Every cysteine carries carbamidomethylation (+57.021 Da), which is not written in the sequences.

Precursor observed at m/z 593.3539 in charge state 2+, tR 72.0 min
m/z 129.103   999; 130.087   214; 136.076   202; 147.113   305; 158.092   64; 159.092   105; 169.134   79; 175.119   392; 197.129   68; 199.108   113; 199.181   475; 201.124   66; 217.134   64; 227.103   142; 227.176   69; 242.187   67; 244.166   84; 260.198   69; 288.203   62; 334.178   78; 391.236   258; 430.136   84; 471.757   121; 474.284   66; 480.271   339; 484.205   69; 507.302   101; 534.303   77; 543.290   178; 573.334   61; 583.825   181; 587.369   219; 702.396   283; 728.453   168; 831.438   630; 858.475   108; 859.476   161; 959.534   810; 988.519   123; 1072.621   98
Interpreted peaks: 959.53 is y7; 831.44 is y6; 199.18 is a2; 175.12 is y1; 480.27 is y7++; 702.40 is y5; 587.37 is y4; 471.76 is y7-NH3++; 159.09 is W immonium; 1072.62 is y8; 227.18 is b2; 242.19 is int. IK; 474.28 is y3; 158.09 is y1-NH3; 288.20 is y2
Sequence: IIKEDLWIR
Est. probability: 99%
Modifications: none
Formula: C56H92N14O14
Calculated monoisotopic mass: 1184.6917 Da
Precursor mass error: +1.3 ppm
Explained intensity: 48%
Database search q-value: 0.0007
Protein match: N-acetylglucosamine-6-phosphate deacetylase (A0A8R2AIC6)
Residues: 21-29
Species: Bombyx mori
Residues whose order the peaks leave open: none

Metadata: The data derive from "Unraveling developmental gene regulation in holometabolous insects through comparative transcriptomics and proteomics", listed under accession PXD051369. The sample was taken from Bombyx mori. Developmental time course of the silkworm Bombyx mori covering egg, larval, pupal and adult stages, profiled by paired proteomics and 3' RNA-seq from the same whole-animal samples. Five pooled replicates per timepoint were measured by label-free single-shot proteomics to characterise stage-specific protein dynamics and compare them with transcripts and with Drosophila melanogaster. Experimental condition: material: whole animal; time: pupa, day 3 post-pupation; stage: pupa. The protease here was trypsin. MS2 spectra: HCD, acquired on Orbitrap Exploris 480.